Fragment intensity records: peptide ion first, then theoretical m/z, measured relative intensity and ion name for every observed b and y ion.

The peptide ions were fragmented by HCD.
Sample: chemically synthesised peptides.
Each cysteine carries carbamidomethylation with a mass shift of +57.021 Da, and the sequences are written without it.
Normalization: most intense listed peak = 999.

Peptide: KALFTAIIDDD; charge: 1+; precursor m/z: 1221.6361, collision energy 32
200.139	103	b2
249.072	31	y2
313.223	286	b3
364.099	36	y3
460.292	345	b4
477.183	52	y4
561.340	278	b5
632.377	999	b6
745.461	977	b7
858.545	298	b8
973.572	149	b9
1088.599	100	b10

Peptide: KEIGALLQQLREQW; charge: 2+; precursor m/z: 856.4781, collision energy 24
205.097	134	y1
258.145	75	b2
333.156	79	y2
371.229	223	b3
428.250	50	b4
462.198	57	y3
499.287	188	b5
612.372	321	b6
618.299	279	y4
625.883	92	b11^2
671.367	24	y11^2
690.404	129	b12^2
725.456	315	b7
727.909	117	y12^2
731.383	179	y5
754.433	999	b13^2
792.431	115	y13^2
853.514	156	b8
859.442	247	y6
981.573	104	b9
987.501	364	y7
1094.657	122	b10
1100.585	370	y8
1213.669	178	y9
1250.758	82	b11
1284.706	64	y10
1341.727	236	y11
1379.801	49	b12
1454.811	125	y12

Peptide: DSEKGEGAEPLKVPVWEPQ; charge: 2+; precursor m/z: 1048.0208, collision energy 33
147.076	202	y1
203.066	12	b2
244.129	999	y2
332.109	12	b3
373.172	25	y3
460.204	13	b4
500.715	3	b10^2
517.225	25	b5
559.251	16	y4
646.268	55	b6
670.838	13	b13^2
703.289	11	b7
719.365	13	b14^2
755.372	70	y6
768.899	9	b15^2
774.326	25	b8
854.441	13	y7
861.938	10	b16^2
882.470	11	y16^2
903.369	80	b9
926.460	36	b17^2
974.986	7	b18^2
982.536	8	y8
1000.422	6	b10
1113.506	34	b11
1192.672	25	y10
1241.601	28	b12
1321.715	3	y11
1340.669	61	b13
1449.774	5	y13
1536.790	7	b15

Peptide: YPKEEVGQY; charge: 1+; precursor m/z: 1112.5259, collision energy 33
261.123	168	b2
310.140	39	y2
367.161	35	y3
389.218	302	b3
466.230	91	y4
518.261	507	b4
595.272	41	y5
647.304	686	b5
724.315	39	y6
746.372	999	b6
803.393	305	b7
852.410	243	y7
931.452	540	b8
949.463	385	y8

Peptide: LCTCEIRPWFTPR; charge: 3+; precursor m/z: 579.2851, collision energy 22
175.119	5	y1
274.122	193	b2
373.219	2	y3
375.170	17	b3
402.214	8	y6^2
467.218	29	b7^2
480.264	46	y7^2
535.200	2	b4
536.806	67	y8^2
601.327	47	y9^2
608.784	3	b9^2
664.243	9	b5
681.343	165	y10^2
706.367	3	y5
731.867	999	y11^2
777.327	4	b6
803.420	36	y6
811.882	257	y12^2
933.428	4	b7

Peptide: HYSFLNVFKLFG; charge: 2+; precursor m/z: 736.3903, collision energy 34
223.108	231	y2
301.130	999	b2
336.192	33	y3
381.682	35	b6^2
388.162	130	b3
431.216	42	b7^2
464.287	166	y4
535.230	166	b4
586.329	50	y10^2
611.355	122	y5
625.340	196	b10^2
648.314	213	b5
762.357	576	b6
861.425	645	b7
1008.494	372	b8
1136.589	96	b9
1171.651	87	y10

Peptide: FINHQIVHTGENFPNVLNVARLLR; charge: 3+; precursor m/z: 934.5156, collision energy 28
175.119	352	y1
261.160	133	b2
375.203	91	b3
512.262	323	b4
640.320	581	b5
753.404	518	b6
763.452	188	y13^2
852.473	364	b7
856.484	318	y15^2
907.008	524	y16^2
975.537	999	y17^2
989.532	197	b8
1025.071	708	y18^2
1081.613	721	y19^2
1145.643	311	y20^2
1214.172	117	y21^2

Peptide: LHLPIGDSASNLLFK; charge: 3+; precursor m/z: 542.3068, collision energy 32
147.113	177	y1
231.147	17	b4^2
251.150	521	b2
287.689	5	b5^2
294.181	424	y2
316.200	13	b6^2
361.216	16	y6^2
364.234	921	b3
373.713	31	b7^2
396.734	10	y7^2
407.265	229	y3
417.229	72	b8^2
440.250	5	y8^2
452.748	14	b9^2
461.287	99	b4
520.349	127	y4
553.285	12	b11^2
574.371	265	b5
609.828	19	b12^2
631.393	133	b6
634.392	192	y5
687.885	5	y13^2
721.424	999	y6
746.420	173	b7
792.461	300	y7
833.452	127	b8
879.493	153	y8
904.489	23	b9
991.521	6	b10
994.520	31	y9
1051.542	77	y10
1105.564	31	b11
1164.626	4	y11
1218.648	13	b12

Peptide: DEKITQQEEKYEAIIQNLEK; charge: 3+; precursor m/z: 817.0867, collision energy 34
147.113	999	y1
245.077	255	b2
276.155	168	y2
373.172	367	b3
389.239	226	y3
486.256	480	b4
503.282	261	y4
587.304	173	b5
615.304	210	b10^2
631.341	265	y5
715.362	178	b6
744.425	354	y6
796.876	158	b13^2
857.509	188	y7
928.546	364	y8
982.502	184	y16^2
1057.589	285	y9

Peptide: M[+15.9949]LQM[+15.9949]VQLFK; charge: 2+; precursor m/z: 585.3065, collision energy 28
147.113	352	y1
261.127	399	b2
294.181	519	y2
389.185	242	b3
407.265	341	y3
455.247	192	y7^2
511.789	79	y8^2
535.324	309	y4
536.221	126	b4
634.392	296	y5
635.289	83	b5
763.348	118	b6
781.428	599	y6
876.432	110	b7
909.486	999	y7
1022.570	179	y8

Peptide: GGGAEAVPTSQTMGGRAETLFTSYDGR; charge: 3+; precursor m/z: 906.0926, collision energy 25
172.072	15	b3
175.119	5	y1
232.140	49	y2
243.109	40	b4
372.151	43	b5
443.188	144	b6
542.257	185	b7
597.263	4	y5
639.310	4	b8
698.310	8	y6
740.357	3	b9
765.371	13	y14^2
830.891	6	y15^2
845.379	6	y7
881.415	14	y16^2
945.444	10	y17^2
958.463	5	y8
988.960	8	y18^2
1039.484	21	y19^2
1059.510	11	y9
1060.507	9	b22^2
1088.010	999	y20^2
1137.545	130	y21^2
1173.063	85	y22^2
1237.584	37	y23^2

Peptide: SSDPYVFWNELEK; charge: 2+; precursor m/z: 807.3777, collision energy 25
147.113	41	y1
175.071	32	b2
276.155	37	y2
290.098	113	b3
387.151	72	b4
389.239	45	y3
483.240	4	y7^2
518.282	40	y4
532.774	4	y8^2
550.214	136	b5
614.306	13	y9^2
632.325	135	y5
649.283	369	b6
662.832	978	y10^2
720.346	120	y11^2
763.862	6	y12^2
796.351	108	b7
818.404	371	y6
965.473	999	y7
982.430	31	b8
1064.541	355	y8
1096.473	6	b9
1225.516	11	b10
1227.604	119	y9
1324.657	246	y10
1338.600	6	b11
1439.684	39	y11
1467.643	9	b12